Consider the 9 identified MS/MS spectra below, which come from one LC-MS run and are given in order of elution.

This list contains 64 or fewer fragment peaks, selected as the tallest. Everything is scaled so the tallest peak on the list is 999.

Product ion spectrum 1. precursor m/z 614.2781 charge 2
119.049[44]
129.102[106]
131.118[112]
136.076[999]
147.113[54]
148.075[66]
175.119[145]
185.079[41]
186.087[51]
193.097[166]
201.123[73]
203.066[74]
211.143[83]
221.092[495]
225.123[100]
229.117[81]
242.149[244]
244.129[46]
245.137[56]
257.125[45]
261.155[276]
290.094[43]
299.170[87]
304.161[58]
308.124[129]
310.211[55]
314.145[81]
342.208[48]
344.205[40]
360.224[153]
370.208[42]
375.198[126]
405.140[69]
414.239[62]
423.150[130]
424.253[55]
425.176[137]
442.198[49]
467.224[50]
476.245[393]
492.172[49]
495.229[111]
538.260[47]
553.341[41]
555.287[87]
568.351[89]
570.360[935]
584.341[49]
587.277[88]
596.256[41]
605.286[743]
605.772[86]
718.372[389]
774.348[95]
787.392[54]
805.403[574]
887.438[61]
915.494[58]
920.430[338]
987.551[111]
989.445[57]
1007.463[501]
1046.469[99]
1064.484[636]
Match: YGSDSLETAER
Probability correct: 0.99
Mods: none
Calculated monoisotopic mass: 1226.5415 Da
Precursor neutral mass: 1226.542 Da
Peak labels: 136.076 imm Y; 175.119 y(1); 193.097 a(2); 201.123 SL internal; 203.066 SD internal; 221.092 b(2); 304.161 y(2); 308.124 b(3); 375.198 y(3); 405.140 b(4)-18; 423.150 b(4); 476.245 y(4); 492.172 b(5)-18; 495.229 y(9)-18^2+; 587.277 y(5)-18; 605.286 y(5); 718.372 y(6); 787.392 y(7)-18; 805.403 y(7); 920.430 y(8); 989.445 y(9)-18; 1007.463 y(9); 1046.469 y(10)-18; 1064.484 y(10)

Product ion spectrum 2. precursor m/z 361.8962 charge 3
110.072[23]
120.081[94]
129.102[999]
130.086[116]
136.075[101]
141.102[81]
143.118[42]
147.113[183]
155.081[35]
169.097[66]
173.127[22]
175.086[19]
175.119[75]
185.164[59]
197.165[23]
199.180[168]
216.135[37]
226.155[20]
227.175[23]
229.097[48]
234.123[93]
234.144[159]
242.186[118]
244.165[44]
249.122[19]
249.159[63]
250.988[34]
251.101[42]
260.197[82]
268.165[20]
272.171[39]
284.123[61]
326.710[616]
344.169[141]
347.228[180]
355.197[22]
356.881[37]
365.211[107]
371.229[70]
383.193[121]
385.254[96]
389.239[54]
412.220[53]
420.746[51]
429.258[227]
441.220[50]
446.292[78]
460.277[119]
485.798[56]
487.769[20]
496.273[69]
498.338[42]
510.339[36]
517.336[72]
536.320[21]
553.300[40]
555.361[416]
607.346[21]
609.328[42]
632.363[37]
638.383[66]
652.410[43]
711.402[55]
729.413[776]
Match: IIKPDAVISK
Probability correct: 0.99
Mods: none
Calculated monoisotopic mass: 1082.6699 Da
Precursor neutral mass: 1082.667 Da
Peak labels: 129.102 y(1)-18; 130.086 y(1)-17; 147.113 y(1); 199.180 a(2); 216.135 y(2)-18; 227.175 b(2); 234.144 y(2); 284.123 PDA internal; 347.228 y(3); 365.211 y(7)^2+; 371.229 AVIS internal; 383.193 PDAV internal; 412.220 KPDA internal; 420.746 y(8)-17^2+; 429.258 y(8)^2+; 446.292 y(4); 460.277 b(9)-18^2+; 485.798 y(9)^2+; 496.273 PDAVI internal; 517.336 y(5); 632.363 y(6); 638.383 b(6); 711.402 y(7)-18; 729.413 y(7)

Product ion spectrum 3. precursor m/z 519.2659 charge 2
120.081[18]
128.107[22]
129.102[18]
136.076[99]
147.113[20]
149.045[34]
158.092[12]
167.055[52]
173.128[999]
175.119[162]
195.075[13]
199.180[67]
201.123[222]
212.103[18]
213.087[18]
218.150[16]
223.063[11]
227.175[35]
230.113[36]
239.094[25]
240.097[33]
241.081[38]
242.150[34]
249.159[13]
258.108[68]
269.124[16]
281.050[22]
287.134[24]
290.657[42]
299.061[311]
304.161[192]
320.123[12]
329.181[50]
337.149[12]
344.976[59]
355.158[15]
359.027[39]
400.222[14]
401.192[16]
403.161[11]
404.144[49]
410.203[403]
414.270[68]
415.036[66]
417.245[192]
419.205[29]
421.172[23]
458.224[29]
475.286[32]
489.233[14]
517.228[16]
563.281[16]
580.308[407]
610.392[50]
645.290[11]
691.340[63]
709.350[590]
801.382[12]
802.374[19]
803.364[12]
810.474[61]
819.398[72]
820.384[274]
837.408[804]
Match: SLQEYLER
Probability correct: 0.99
Mods: none
Calculated monoisotopic mass: 1036.5189 Da
Precursor neutral mass: 1036.517 Da
Peak labels: 136.076 imm Y; 158.092 y(1)-17; 173.128 a(2); 175.119 y(1); 201.123 b(2); 230.113 QE-28 internal; 240.097 QE-18 internal; 242.150 LQ internal; 258.108 QE internal; 287.134 y(2)-17; 290.657 y(4)^2+; 304.161 y(2); 329.181 b(3); 400.222 y(3)-17; 403.161 QEY-18 internal; 410.203 y(6)-18^2+; 417.245 y(3); 419.205 y(6)^2+; 421.172 QEY internal; 458.224 b(4); 563.281 y(4)-17; 580.308 y(4); 691.340 y(5)-18; 709.350 y(5); 819.398 y(6)-18; 820.384 y(6)-17; 837.408 y(6)

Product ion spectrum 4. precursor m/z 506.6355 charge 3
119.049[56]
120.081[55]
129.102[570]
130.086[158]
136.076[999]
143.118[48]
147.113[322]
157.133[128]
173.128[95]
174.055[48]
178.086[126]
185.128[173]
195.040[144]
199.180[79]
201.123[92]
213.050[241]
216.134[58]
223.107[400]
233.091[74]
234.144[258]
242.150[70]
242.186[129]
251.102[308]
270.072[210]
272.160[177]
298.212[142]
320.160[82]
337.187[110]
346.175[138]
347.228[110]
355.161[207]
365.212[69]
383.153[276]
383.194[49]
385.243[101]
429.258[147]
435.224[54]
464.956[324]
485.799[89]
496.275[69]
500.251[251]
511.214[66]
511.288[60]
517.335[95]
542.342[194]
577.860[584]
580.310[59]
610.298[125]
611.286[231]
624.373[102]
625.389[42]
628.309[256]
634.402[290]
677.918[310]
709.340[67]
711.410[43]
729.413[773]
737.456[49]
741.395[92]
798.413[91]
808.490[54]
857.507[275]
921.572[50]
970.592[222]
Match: YSIAIIKPDAVISK
Probability correct: 0.99
Mods: none
Calculated monoisotopic mass: 1516.8865 Da
Precursor neutral mass: 1516.885 Da
Peak labels: 129.102 y(1)-18; 130.086 y(1)-17; 136.076 imm Y; 147.113 y(1); 157.133 IA-28 internal; 173.128 SI-28 internal; 185.128 IA internal; 201.123 SI internal; 216.134 y(2)-18; 223.107 a(2); 233.091 b(2)-18; 234.144 y(2); 242.186 IK internal; 251.102 b(2); 272.160 SIA internal; 298.212 IAI internal; 346.175 b(3)-18; 347.228 y(3); 365.212 y(7)^2+; 383.194 PDAV internal; 385.243 SIAI internal; 429.258 y(8)^2+; 435.224 b(4); 485.799 y(9)^2+; 496.275 PDAVI internal; 517.335 y(5); 542.342 y(10)^2+; 577.860 y(11)^2+; 634.402 y(12)^2+; 677.918 y(13)^2+; 729.413 y(7); 857.507 y(8); 970.592 y(9)

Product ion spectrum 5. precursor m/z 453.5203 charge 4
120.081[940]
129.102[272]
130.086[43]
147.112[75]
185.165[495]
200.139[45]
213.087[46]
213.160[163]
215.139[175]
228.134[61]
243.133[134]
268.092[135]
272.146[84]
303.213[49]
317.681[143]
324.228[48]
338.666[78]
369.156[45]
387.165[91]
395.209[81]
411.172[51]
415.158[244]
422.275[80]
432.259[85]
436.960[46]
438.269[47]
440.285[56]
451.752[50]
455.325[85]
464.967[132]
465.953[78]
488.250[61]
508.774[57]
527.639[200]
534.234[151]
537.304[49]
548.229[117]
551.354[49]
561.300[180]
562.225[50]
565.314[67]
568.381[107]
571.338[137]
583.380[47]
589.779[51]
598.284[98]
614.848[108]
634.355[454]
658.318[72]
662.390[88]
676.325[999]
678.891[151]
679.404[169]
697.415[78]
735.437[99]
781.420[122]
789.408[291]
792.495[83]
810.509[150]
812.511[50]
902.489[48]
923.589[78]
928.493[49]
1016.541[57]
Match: LVNKKVINLIDEERK
Probability correct: 0.90
Mods: none
Calculated monoisotopic mass: 1810.0676 Da
Precursor neutral mass: 1810.052 Da
Peak labels: 129.102 y(1)-18; 130.086 y(1)-17; 147.112 y(1); 185.165 a(2); 213.160 b(2); 272.146 y(4)-18^2+; 303.213 y(2); 338.666 y(5)^2+; 395.209 y(6)^2+; 432.259 y(3); 438.269 b(4)-17; 440.285 VINL internal; 451.752 y(7)^2+; 508.774 y(8)^2+; 561.300 y(4); 565.314 y(9)^2+; 568.381 b(10)^2+; 614.848 y(10)^2+; 658.318 y(5)-18; 676.325 y(5); 678.891 y(11)^2+; 789.408 y(6); 902.489 y(7); 1016.541 y(8)

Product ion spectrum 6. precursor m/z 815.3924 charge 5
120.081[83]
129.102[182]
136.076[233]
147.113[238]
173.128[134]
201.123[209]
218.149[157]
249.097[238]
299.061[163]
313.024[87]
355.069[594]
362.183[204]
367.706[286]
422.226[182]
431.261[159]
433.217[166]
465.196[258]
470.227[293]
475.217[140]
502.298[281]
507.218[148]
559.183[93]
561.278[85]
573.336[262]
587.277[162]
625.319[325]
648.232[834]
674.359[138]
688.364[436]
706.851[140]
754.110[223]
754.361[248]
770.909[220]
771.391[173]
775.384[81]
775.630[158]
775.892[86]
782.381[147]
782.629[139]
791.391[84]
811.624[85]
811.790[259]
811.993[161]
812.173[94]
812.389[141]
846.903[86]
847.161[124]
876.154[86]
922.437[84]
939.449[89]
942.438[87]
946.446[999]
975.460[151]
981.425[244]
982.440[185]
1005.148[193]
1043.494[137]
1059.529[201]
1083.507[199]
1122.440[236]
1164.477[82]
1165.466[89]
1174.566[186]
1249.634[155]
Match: PGMMKNKQDSLQEYLERQHLAQLC(cam)DIEEDAANVAK
Probability correct: 0.90
Mods: carbamidomethylation on C24
Calculated monoisotopic mass: 4071.9452 Da
Precursor neutral mass: 4071.926 Da
Peak labels: 129.102 y(1)-18; 136.076 imm Y; 147.113 y(1); 201.123 y(2)-17; 218.149 y(2); 422.226 RQH internal; 431.261 y(4); 502.298 y(5); 573.336 y(6); 688.364 y(7); 811.790 p-18^5+; 811.993 p-17^5+; 946.446 y(9); 1059.529 y(10); 1174.566 y(11); 1249.634 b(21)^2+

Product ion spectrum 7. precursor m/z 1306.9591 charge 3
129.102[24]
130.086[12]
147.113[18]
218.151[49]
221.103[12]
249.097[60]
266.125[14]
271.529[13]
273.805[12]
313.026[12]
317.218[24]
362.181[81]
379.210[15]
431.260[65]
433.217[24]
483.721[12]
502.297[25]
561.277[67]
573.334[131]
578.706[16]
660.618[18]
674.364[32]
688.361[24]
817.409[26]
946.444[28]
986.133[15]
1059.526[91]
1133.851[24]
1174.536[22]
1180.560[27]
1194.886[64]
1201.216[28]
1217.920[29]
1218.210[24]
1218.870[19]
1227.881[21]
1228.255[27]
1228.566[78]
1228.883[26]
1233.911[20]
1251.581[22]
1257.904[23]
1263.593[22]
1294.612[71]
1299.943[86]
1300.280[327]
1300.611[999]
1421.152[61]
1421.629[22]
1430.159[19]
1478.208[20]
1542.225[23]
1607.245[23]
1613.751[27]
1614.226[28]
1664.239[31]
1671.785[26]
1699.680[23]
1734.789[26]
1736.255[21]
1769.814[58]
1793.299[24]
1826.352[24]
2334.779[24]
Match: MMKNKQDSLQEYLERQHLAQLC(cam)DIEEDAANVAK
Probability correct: 0.90
Mods: carbamidomethylation on C22
Calculated monoisotopic mass: 3917.8710 Da
Precursor neutral mass: 3917.855 Da
Peak labels: 129.102 y(1)-18; 130.086 y(1)-17; 147.113 y(1); 218.151 y(2); 317.218 y(3); 431.260 y(4); 502.297 y(5); 573.334 y(6); 688.361 y(7); 817.409 y(8); 946.444 y(9); 1059.526 y(10); 1478.208 b(24)-18^2+; 1607.245 b(26)-18^2+

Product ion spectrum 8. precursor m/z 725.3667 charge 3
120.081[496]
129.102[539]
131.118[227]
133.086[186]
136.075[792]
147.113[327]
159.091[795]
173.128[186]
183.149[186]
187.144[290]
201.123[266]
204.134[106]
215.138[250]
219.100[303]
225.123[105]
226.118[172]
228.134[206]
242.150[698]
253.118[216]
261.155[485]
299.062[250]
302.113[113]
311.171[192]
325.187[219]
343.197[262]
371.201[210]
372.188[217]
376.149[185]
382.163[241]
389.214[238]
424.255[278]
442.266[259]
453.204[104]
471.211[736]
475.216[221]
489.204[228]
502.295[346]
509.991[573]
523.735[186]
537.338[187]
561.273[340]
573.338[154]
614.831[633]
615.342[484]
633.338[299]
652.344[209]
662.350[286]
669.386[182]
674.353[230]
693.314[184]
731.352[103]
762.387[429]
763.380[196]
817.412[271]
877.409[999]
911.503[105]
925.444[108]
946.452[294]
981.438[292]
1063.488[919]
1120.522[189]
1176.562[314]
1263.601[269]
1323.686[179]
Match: LQTVINNQSLWDEMLQNK
Probability correct: 0.99
Mods: none
Calculated monoisotopic mass: 2173.0838 Da
Precursor neutral mass: 2173.078 Da
Peak labels: 129.102 y(1)-18; 147.113 y(1); 159.091 imm W; 173.128 TV-28 internal; 201.123 TV internal; 225.123 b(2)-17; 228.134 IN internal; 242.150 b(2); 261.155 y(2); 302.113 WD internal; 325.187 b(3)-18; 343.197 b(3); 371.201 y(3)-18; 372.188 y(3)-17; 389.214 y(3); 424.255 b(4)-18; 442.266 b(4); 489.204 DEML internal; 502.295 y(4); 523.735 y(8)-17^2+; 537.338 b(5)-18; 633.338 y(5); 669.386 b(6); 762.387 y(6); 877.409 y(7); 1063.488 y(8); 1176.562 y(9); 1263.601 y(10)

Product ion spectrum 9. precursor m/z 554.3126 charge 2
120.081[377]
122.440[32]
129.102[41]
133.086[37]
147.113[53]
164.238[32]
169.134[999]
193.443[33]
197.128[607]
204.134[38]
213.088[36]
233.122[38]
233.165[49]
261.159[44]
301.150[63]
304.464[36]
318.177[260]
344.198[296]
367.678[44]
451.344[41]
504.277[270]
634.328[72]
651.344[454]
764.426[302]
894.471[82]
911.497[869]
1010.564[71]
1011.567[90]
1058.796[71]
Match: PVFLFSVNGK
Probability correct: 0.99
Mods: none
Calculated monoisotopic mass: 1106.6124 Da
Precursor neutral mass: 1106.611 Da
Peak labels: 120.081 imm F; 129.102 y(1)-18; 147.113 y(1); 169.134 a(2); 197.128 b(2); 204.134 y(2); 233.165 FL-28 internal; 261.159 FL internal; 301.150 y(3)-17; 318.177 y(3); 344.198 b(3); 504.277 y(5); 651.344 y(6); 764.426 y(7); 894.471 y(8)-17; 911.497 y(8); 1010.564 y(9); 1011.567 y(9) M+1

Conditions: Sample: Homo sapiens. How were the ions fragmented? By HCD.